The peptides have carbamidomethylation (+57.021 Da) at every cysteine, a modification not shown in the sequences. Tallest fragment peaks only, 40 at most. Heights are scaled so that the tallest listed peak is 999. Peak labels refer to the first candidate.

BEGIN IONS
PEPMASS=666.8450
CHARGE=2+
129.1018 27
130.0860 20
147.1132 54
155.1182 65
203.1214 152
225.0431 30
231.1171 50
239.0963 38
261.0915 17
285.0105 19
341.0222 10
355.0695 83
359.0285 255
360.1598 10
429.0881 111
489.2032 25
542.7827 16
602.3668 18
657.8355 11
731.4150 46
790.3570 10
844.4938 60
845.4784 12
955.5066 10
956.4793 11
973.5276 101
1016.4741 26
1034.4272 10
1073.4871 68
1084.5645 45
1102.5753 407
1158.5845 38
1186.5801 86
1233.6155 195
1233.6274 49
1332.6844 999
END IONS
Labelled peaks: [(147.11, "y1"), (602.37, "y5"), (731.42, "y6"), (844.49, "y7"), (973.53, "y8"), (1102.58, "y9"), (1233.62, "y10"), (231.12, "b2"), (360.16, "b3"), (489.20, "b4"), (1016.47, "b8"), (1073.49, "b9"), (1186.58, "b10"), (129.10, "y1-H2O"), (130.09, "y1-NH3"), (1084.56, "y9-H2O"), (542.78, "y9-H2O++"), (203.12, "a2"), (1158.58, "a10"), (657.84, "p-H2O++"), (1332.68, "p"), (261.09, "int ME")]
Proposed sequence: VMEEIEREGIK
ID confidence: 99%
Modifications: none
Intensity explained: 78%
Observed mass: 1331.675 Da
Residues whose order the peaks leave open: R7-E8

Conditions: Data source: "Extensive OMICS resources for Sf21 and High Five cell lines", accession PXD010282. The study's record names Spodoptera frugiperda and Trichoplusia ni. Conditions of this sample: strain: High Five; material: cells; extract: tryptic peptides, high pH reversed-phase prefractionated; method: MaxQuant Andromeda peak list, HCD FTMS. Proteins were subjected to digestion with trypsin. Multiply charged fragments may be listed at their singly charged m/z, since the data were charge-deconvoluted.